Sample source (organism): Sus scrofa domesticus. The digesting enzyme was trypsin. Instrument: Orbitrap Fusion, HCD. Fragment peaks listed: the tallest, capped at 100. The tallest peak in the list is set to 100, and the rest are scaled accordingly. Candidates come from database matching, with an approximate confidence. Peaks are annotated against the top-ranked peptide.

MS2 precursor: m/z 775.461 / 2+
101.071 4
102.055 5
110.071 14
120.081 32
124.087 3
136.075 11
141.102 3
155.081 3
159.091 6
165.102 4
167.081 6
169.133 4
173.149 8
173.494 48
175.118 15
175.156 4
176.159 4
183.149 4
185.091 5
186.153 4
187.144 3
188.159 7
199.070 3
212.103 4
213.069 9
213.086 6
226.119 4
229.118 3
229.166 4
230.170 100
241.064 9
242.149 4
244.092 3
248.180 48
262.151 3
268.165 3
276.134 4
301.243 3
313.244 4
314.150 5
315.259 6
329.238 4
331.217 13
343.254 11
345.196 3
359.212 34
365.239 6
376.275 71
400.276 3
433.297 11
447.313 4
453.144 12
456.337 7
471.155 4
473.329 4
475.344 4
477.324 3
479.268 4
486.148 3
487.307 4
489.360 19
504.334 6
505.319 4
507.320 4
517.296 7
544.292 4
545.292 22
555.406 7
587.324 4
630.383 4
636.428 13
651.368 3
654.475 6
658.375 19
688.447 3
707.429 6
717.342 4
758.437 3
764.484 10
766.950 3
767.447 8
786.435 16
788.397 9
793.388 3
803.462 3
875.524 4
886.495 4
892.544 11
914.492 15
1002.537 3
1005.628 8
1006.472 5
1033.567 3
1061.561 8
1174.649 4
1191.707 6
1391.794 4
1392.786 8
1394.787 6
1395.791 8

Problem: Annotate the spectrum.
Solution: 230.170 cleaved tag, 376.275 y1, 359.212 b1, 120.081 F immonium, 545.292 b2, 489.360 y2, 658.375 b3, 786.435 b4, 914.492 b5, 331.217 a1, 636.428 y3, 892.544 y5, 764.484 y4, 1005.628 y6, 1061.561 b6, 517.296 a2, 1191.707 y7, 159.091 W immonium, 102.055 E immonium, 1174.649 b7, 630.383 a3, 875.524 y5-NH3, 101.071 Q immonium, 886.495 a5, 758.437 a4, 766.950 p-NH3²⁺, 1033.567 a6

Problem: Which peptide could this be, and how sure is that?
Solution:
1. [+229.1629]-EWLQQFIK[+229.1629] [0.99]

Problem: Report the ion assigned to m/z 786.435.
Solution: m/z 786.435 is b4: the first 4 residues (EWLQ), charge 1+.

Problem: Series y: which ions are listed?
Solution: y1, y2, y3, y4, y5, y6 and y7.

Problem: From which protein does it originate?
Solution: Ethylmalonyl-CoA decarboxylase (ECHDC1, A0A4X1UC77), residues 246 to 253.